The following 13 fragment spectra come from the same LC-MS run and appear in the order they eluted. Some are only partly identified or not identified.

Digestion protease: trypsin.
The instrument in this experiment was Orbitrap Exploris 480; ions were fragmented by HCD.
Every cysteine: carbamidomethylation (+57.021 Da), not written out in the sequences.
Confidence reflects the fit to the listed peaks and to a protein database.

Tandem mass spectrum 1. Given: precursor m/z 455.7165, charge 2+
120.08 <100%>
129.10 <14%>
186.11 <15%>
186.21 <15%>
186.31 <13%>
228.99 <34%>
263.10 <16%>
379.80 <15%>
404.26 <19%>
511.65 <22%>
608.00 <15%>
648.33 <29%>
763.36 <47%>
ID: FDEDKTR
Confidence: 65%
Ions assigned: 120.08 = immonium F; 263.10 = b2+; 404.26 = y3+; 648.33 = y5+; 763.36 = y6+

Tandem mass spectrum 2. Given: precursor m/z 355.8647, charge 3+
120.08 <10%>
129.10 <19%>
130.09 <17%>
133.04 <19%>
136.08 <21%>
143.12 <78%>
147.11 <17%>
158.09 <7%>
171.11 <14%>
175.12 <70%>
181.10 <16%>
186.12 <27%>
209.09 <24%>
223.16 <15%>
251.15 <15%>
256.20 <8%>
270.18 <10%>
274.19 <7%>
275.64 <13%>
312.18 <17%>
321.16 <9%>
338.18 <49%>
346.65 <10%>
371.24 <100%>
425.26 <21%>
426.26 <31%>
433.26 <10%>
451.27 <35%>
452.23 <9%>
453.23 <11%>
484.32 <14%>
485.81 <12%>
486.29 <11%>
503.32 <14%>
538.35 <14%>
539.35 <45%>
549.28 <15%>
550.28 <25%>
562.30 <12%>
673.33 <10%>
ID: no confident match

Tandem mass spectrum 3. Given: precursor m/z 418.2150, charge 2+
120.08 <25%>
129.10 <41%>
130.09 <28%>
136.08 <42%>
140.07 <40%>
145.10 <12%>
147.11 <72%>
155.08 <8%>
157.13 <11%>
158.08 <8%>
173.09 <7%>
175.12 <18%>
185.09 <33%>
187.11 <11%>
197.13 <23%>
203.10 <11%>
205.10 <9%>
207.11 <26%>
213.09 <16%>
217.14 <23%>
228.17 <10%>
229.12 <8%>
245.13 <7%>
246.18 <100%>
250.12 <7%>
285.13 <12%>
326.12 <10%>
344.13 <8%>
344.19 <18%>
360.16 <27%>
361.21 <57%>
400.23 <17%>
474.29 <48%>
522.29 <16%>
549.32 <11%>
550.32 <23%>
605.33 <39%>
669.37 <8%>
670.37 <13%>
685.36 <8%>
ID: ETMIDVK
Confidence: 95%
Mods: none
Mass error: -0.3 ppm
Order taken from the database: E1-T2
Ions assigned: 129.10 = y1-H2O+; 130.09 = y1-NH3+; 147.11 = y1+; 203.10 = a2+; 213.09 = b2-H2O+; 217.14 = internal-MI-CO; 228.17 = y2-H2O+; 229.12 = internal-ID; 245.13 = internal-MI; 246.18 = y2+; 344.13 = b3-H2O+; 360.16 = internal-MID; 361.21 = y3+; 474.29 = y4+; 605.33 = y5+

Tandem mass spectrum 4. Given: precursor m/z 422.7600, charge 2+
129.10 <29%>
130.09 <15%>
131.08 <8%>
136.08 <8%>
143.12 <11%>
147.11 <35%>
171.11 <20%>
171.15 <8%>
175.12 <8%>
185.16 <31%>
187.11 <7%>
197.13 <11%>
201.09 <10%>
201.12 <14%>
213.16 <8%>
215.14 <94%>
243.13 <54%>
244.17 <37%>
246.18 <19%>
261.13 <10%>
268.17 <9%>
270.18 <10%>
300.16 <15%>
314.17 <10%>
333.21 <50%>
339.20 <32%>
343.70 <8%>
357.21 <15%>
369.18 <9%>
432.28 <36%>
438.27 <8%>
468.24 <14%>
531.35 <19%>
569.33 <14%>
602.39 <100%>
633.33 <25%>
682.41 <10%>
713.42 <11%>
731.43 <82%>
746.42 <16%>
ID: IEAVVSVK
Confidence: 99%
Mods: none
Mass error: -1.3 ppm
Order taken from the database: none
Ions assigned: 129.10 = y1-H2O+; 130.09 = y1-NH3+; 143.12 = internal-AV-CO; 147.11 = y1+; 171.11 = internal-AV; 187.11 = internal-VS; 201.09 = internal-EA; 215.14 = a2+; 243.13 = b2+; 246.18 = y2+; 270.18 = internal-AVV; 300.16 = internal-EAV; 314.17 = b3+; 333.21 = y3+; 357.21 = y7-H2O++; 432.28 = y4+; 531.35 = y5+; 602.39 = y6+; 713.42 = y7-H2O+; 731.43 = y7+

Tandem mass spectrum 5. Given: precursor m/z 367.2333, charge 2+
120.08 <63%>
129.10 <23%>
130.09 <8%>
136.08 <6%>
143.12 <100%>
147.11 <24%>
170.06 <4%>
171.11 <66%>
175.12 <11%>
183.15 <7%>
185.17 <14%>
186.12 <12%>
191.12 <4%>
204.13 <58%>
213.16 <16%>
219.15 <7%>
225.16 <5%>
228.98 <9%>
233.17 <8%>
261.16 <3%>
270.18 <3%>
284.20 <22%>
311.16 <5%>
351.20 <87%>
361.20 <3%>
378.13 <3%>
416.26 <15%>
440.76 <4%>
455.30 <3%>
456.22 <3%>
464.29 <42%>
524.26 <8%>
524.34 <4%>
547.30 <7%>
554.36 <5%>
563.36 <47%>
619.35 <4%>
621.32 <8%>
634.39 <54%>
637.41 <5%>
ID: VAVLFGK
Confidence: 85%
Runners-up: VAVIFGK (prob. 10%)
Mass alone cannot separate the I and L versions.
Mods: none
Mass error: -1.9 ppm
Order taken from the database: none
Ions assigned for the leading candidate: 120.08 = immonium F; 129.10 = y1-H2O+; 130.09 = y1-NH3+; 143.12 = a2+; 147.11 = y1+; 171.11 = b2+; 185.17 = internal-VL-CO; 186.12 = y2-H2O+; 204.13 = y2+; 213.16 = internal-VL; 233.17 = internal-LF-CO; 261.16 = internal-LF; 270.18 = b3+; 284.20 = internal-AVL; 351.20 = y3+; 464.29 = y4+; 563.36 = y5+; 634.39 = y6+

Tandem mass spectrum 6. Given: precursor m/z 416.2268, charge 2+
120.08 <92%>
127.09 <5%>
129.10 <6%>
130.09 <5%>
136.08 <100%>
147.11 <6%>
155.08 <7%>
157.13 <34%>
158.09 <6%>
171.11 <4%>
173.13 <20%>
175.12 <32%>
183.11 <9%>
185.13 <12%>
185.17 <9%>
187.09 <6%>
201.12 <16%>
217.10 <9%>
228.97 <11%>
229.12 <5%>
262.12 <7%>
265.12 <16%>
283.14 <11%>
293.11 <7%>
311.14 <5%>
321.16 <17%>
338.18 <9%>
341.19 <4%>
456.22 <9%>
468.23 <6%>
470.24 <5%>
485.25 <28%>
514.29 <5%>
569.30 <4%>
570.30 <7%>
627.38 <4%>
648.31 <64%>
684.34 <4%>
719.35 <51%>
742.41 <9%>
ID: unknown

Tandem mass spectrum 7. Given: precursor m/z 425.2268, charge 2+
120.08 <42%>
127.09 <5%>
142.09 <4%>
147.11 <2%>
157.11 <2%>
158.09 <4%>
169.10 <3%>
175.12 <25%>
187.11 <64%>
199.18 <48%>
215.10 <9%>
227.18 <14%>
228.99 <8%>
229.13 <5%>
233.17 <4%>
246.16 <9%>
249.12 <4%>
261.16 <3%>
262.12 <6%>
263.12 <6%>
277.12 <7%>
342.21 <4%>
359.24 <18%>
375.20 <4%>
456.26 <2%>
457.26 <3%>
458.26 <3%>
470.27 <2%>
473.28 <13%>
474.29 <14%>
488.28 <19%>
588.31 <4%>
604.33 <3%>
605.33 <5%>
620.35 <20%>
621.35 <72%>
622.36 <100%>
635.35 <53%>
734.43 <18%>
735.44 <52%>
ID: DVFELAR
Confidence: 90%
Mods: none
Mass error: -0.2 ppm
Order taken from the database: D1-V2
Ions assigned: 120.08 = immonium F; 157.11 = y1-H2O+; 158.09 = y1-NH3+; 175.12 = y1+; 187.11 = a2+; 215.10 = b2+; 229.13 = y2-NH3+; 246.16 = y2+; 342.21 = y3-NH3+; 359.24 = y3+; 470.27 = y4-H2O+; 488.28 = y4+; 635.35 = y5+

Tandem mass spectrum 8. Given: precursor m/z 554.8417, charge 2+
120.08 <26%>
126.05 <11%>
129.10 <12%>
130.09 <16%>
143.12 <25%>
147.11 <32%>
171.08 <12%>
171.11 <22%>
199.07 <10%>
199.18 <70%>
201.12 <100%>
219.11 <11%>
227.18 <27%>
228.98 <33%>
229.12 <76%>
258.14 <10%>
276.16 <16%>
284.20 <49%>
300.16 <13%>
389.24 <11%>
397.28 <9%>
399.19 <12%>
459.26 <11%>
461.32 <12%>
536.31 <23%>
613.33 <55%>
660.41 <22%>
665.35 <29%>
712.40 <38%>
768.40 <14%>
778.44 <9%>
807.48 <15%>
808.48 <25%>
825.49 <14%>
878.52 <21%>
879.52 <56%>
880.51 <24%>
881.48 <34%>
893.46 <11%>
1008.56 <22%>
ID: GILLVGPPGTGK
Confidence: 90%
Mods: none
Mass error: +3.3 ppm
Order taken from the database: G1-I2, G6-P7, P8-G11
Ions assigned: 129.10 = y1-H2O+; 130.09 = y1-NH3+; 143.12 = a2+; 147.11 = y1+; 171.11 = b2+; 284.20 = b3+; 397.28 = b4+; 459.26 = y5+; 613.33 = y7+; 712.40 = y8+; 807.48 = y9-H2O+; 825.49 = y9+

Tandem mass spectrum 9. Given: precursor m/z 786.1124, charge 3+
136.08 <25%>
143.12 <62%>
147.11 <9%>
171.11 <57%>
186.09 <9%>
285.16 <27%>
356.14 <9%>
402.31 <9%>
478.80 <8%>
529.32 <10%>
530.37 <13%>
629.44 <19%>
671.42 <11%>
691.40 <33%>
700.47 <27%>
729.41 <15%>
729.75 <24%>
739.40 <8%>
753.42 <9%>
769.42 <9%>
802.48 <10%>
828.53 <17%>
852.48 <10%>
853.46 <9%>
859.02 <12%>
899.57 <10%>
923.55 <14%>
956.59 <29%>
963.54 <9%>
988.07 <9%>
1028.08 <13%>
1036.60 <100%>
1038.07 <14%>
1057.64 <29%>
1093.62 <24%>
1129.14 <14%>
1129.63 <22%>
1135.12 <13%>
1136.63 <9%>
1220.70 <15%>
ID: none found

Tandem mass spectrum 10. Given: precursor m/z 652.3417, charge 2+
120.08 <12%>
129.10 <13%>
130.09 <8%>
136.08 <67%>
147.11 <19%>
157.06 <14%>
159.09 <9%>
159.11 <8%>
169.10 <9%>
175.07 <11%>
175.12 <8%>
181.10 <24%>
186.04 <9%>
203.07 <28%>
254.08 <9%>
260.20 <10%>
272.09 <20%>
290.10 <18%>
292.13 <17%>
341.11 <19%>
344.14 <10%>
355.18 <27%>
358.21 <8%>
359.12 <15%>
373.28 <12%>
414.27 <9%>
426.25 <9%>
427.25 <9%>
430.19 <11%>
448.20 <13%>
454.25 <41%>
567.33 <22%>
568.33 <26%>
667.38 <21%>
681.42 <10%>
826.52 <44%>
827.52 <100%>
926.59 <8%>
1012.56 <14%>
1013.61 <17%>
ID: unknown

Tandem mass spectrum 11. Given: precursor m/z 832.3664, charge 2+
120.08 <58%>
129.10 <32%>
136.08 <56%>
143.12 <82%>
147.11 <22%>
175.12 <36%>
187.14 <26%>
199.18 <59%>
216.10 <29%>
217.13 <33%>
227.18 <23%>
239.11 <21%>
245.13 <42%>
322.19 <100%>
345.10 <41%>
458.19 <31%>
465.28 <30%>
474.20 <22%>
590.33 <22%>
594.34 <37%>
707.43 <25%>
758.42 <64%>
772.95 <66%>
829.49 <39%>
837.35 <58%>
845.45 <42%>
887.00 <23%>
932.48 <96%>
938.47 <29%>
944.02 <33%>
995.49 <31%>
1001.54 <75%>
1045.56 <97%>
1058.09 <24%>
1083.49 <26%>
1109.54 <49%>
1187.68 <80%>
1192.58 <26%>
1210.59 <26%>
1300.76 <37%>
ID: no peptide assigned

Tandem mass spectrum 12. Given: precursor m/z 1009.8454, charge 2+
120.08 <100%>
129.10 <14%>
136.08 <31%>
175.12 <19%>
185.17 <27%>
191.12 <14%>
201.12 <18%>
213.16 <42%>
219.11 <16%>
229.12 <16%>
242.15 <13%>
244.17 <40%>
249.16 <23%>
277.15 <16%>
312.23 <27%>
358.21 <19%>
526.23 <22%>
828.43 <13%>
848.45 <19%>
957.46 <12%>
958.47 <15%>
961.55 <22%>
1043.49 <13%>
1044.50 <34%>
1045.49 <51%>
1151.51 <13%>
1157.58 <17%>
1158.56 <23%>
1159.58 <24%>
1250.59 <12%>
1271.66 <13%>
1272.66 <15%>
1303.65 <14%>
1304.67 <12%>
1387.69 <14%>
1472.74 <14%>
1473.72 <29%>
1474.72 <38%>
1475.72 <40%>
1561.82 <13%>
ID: no peptide assigned

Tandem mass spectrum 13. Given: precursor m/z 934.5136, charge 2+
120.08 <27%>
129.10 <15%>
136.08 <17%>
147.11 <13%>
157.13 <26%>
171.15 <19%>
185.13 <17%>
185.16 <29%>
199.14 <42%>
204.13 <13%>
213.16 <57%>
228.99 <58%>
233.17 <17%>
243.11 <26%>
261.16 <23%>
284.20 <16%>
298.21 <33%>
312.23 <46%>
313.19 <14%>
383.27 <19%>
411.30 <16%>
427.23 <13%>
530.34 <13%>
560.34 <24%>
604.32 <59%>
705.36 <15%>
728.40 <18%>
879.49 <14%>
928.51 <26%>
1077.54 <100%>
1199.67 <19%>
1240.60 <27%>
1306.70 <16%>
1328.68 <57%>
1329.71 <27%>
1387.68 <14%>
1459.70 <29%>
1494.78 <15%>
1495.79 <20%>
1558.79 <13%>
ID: not identified